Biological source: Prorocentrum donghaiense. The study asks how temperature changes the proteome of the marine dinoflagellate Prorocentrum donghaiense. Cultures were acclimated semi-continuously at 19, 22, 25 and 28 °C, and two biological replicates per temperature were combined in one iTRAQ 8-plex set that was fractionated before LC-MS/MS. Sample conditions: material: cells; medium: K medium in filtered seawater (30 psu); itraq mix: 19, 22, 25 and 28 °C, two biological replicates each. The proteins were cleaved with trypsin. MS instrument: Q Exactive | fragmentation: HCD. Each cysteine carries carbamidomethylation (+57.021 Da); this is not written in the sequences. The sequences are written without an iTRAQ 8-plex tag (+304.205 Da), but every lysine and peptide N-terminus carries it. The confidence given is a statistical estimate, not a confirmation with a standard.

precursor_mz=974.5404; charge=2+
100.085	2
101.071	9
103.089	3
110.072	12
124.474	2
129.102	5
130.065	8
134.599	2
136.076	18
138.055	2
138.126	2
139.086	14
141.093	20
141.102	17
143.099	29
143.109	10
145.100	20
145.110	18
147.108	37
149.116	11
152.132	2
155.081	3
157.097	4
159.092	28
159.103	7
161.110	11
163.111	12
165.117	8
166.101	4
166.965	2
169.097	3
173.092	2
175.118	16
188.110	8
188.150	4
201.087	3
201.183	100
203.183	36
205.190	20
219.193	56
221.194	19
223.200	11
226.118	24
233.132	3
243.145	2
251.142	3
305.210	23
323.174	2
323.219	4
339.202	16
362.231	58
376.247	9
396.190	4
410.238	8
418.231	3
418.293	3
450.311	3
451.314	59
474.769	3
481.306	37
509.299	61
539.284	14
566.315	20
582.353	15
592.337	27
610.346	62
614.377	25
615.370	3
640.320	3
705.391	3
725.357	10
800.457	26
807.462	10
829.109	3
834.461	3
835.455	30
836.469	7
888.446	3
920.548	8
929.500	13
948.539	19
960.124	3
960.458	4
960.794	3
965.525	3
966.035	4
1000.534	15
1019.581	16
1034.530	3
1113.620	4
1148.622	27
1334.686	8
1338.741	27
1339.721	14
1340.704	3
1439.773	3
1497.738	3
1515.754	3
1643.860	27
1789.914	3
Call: GFTPQLAEWYK (99%)
PTMs: only the fixed ones; Theoretical neutral mass: 1947.0716 Da; Share of listed intensity explained: 48%; Backbone bonds with an ion: 9 of 10; Residues the ladder does not order: P4-Q5
Fragment ions:
101.07 imm. Q
136.08 imm. Y
159.09 imm. W
173.09 int. AE-CO
201.09 int. AE
226.12 int. PQ
305.21 cleaved tag
339.20 int. PQL
362.23 b1
410.24 int. PQLA
451.31 y1
481.31 a2
509.30 b2
582.35 a3
592.34 b3-H2O
610.35 b3
614.38 y2
725.36 int. PQLAEW
800.46 y3
807.46 a5
835.46 b5
920.55 a6
929.50 y4
948.54 b6
965.53 parent-H2O(2+)
966.04 parent-H2O(2+) iso1
1000.53 y5
1019.58 b7
1113.62 y6
1148.62 b8
1334.69 b9
1439.77 y9